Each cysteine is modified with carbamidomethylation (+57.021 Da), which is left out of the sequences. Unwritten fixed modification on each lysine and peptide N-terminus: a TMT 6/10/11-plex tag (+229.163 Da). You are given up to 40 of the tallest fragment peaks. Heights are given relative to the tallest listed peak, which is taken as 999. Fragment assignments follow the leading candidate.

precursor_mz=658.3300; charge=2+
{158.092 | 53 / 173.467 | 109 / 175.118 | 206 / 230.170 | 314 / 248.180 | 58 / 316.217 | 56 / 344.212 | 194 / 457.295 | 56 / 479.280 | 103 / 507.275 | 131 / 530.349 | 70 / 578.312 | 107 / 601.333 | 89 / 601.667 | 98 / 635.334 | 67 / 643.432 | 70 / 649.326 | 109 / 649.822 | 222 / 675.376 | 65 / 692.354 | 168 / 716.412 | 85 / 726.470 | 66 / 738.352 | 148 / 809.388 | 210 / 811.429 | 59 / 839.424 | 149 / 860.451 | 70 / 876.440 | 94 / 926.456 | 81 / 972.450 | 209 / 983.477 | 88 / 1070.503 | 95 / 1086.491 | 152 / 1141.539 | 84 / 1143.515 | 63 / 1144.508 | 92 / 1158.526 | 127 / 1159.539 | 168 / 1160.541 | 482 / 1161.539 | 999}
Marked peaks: 175.118 [y1 +R], 738.352 [y8], 809.388 [y9 +A], 972.450 [y10 +Y], 344.212 [b1 +N], 507.275 [b2 +Y], 578.312 [b3 +A], 635.334 [b4 +G], 692.354 [b5 +G], 839.424 [b6 +F], 926.456 [b7 +S], 983.477 [b8 +G], 1070.503 [b9 +S], 1141.539 [b10 +A], 158.092 [y1-NH3], 316.217 [a1], 479.280 [a2], 811.429 [a6], 649.326 [precursor-H2O++], 649.822 [precursor-NH3++], 230.170 [whole tag]
ID: NYAGGFSGSAR
Est. probability: 99%
Chemical formula: C54[13C]4H87N16[15N]O18
Explained intensity: 49%
Bond coverage: 10 of 10
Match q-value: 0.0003
Protein's organism: Chaetomium thermophilum
Order not fixed by the main ion series: none

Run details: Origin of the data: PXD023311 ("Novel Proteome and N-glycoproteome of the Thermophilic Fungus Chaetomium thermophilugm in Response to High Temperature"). Sample from Thermochaetoides thermophila. The sample: strain: CGMCC 3.17990; material: mycelium; medium: CCM medium; time: 3 days growth; temperature: 30, 50 and 55 °C mixed in one TMT set; fraction: 18. Cleaved with trypsin. Note that the data were acquired on Q Exactive Plus with HCD fragmentation.